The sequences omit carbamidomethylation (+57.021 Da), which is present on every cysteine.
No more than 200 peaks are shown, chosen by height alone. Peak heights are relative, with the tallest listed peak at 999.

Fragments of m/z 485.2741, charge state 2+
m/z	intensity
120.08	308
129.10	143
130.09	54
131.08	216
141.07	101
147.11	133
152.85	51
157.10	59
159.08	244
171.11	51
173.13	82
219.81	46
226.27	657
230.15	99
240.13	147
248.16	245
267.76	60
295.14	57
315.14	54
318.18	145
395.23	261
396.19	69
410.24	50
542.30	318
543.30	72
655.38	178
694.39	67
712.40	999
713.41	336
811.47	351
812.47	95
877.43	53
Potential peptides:
1. GTVGLFFTK, confident, 99%
Calculated monoisotopic mass: 968.5331 Da
Error: +0.5 ppm
Explained intensity: 83%
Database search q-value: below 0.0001
Protein's organism: Chlamydomonas reinhardtii
Measured neutral mass: 968.534 Da
Fragment ions: 120.08 immonium F, 129.10 y1-H2O+, 130.09 y1-NH3+, 131.08 a2+, 141.07 b2-H2O+, 147.11 y1+, 157.10 int(VG), 159.08 b2+, 171.11 int(GL), 230.15 a3+, 240.13 b3-H2O+, 248.16 y2+, 295.14 int(FF), 318.18 int(GLF), 395.23 y3+, 396.19 int(FFT), 410.24 b5-H2O+, 542.30 y4+, 543.30 y4+ 13C, 655.38 y5+, 694.39 y6-H2O+, 712.40 y6+, 713.41 y6+ 13C, 811.47 y7+, 812.47 y7+ 13C

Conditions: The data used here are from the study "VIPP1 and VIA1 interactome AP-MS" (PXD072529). Species listed for the study: Synechocystis sp. PCC 6803 and Chlamydomonas reinhardtii. Sample details: extract: co-immunoprecipitation eluate, in-gel trypsin digest. Proteolytic enzyme: trypsin. The experiment used HCD for fragmentation.